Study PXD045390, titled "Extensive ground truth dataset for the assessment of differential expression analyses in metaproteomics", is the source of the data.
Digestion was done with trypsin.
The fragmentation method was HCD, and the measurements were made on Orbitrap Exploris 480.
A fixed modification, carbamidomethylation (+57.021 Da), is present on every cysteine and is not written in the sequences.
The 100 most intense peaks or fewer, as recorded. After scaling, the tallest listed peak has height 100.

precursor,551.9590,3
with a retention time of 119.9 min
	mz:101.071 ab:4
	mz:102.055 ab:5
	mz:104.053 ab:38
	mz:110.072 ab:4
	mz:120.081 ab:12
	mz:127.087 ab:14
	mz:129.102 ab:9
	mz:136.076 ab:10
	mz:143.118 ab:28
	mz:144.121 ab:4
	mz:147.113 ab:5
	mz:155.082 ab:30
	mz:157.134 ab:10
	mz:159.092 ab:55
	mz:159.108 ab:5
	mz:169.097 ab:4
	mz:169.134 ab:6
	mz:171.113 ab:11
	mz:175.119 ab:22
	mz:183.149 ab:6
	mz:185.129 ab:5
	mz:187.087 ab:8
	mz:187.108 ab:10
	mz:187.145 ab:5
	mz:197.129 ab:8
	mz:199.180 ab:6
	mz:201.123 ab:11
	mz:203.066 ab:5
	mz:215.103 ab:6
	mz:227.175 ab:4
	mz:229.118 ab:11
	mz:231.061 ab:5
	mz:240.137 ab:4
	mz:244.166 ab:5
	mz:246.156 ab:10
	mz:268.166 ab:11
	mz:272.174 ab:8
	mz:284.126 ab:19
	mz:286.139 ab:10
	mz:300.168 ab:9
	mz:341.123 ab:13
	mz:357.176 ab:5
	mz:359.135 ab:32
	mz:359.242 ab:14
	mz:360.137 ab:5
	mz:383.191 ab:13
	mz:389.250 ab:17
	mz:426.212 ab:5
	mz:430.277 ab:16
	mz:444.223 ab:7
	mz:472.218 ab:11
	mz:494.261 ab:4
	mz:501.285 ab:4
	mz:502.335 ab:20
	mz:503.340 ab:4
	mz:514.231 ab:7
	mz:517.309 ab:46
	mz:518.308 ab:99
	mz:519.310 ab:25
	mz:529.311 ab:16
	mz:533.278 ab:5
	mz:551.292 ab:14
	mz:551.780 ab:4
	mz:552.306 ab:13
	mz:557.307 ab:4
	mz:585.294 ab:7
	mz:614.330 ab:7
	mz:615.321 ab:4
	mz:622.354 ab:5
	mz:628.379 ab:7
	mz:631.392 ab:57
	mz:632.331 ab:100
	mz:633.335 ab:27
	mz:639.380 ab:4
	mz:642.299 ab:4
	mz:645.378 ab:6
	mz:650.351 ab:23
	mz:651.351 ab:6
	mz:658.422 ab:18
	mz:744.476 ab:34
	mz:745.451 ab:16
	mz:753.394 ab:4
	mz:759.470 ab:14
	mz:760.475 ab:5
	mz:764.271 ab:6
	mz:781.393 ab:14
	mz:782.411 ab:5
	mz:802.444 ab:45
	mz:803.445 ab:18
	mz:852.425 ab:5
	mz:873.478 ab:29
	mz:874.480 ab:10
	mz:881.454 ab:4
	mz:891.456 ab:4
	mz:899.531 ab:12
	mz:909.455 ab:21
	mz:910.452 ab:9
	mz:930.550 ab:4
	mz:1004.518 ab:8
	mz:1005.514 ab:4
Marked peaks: y1 (175.119), y2 (246.156), y3 (359.242), y4 (430.277), y5 (517.309), y6 (632.331), y8 (802.444), y9 (873.478), y10 (1004.518), b2 (155.082), b3 (268.166), b7 (650.351), b8 (781.393), b9 (852.425), b10 (909.455), y6-H2O (614.330), b6-H2O (533.278), a2 (127.087), a7 (622.354), a8 (753.394), a10 (881.454), internal PAD (284.126), internal ADV (286.139), internal AGID (357.176), internal PADV (383.191), internal PLPAD (494.261), internal PADVM (514.231), imm M (104.053), y6 M+1 (633.335), b7 M+1 (651.351), y8 M+1 (803.445), y9 M+1 (874.480), b10 M+1 (910.452), y10 M+1 (1005.514)
Leading candidate: GPLPADVMAGIDSALAR
Probability: 99%
Formula: C71H120N20O23S
Theoretical neutral mass: 1652.8556 Da
Matched intensity: 43%
Cleavages seen: 12 of 16
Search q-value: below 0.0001
Observed mass: 1652.855 Da
Order not shown by the fragments: G1-P2, P4-V7
Likely co-fragmented peptide: GDWLLPVFR (2+), giving b3 (359.135), b4 (472.218), y4 (518.308), y5 (631.392), y6 (744.476), y7 (930.550)